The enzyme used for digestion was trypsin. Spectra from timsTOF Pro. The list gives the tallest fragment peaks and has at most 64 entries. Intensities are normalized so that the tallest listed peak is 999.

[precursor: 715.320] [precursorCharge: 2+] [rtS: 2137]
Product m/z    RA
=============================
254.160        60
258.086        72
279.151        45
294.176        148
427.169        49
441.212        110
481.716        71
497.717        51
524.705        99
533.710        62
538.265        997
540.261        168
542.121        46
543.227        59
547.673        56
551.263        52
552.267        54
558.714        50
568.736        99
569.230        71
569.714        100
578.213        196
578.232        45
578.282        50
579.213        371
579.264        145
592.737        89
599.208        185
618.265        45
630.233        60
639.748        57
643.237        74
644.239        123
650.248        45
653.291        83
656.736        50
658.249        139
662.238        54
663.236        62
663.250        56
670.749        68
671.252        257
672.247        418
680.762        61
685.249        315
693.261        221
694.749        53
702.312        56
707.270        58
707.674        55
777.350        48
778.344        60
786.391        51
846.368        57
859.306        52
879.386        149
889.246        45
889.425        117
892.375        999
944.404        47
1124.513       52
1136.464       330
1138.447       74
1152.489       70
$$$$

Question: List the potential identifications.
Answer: PPVPC[+57.0215]PEDPYMK (99%)

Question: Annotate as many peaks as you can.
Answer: [(294.18, "b3"), (441.21, "y3"), (538.27, "y4"), (551.26, "b5"), (568.74, "y9^2"), (599.21, "internal PC[+57.0215]PED"), (618.27, "y10^2"), (653.29, "y5"), (777.35, "b7"), (879.39, "y7"), (892.38, "b8"), (1136.46, "y9"), (1152.49, "b10")]

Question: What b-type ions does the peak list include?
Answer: b3, b5, b7, b8 and b10.

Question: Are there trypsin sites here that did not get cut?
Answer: Missed cleavages: none.

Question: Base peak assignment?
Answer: The peak at m/z 892.375 is the ion b8, which here means the first 8 residues (PPVPCPED), charge 1+.

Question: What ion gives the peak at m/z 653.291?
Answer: m/z: 653.291 | Ion: y5 | Description: the last 5 residues (DPYMK), charge 1+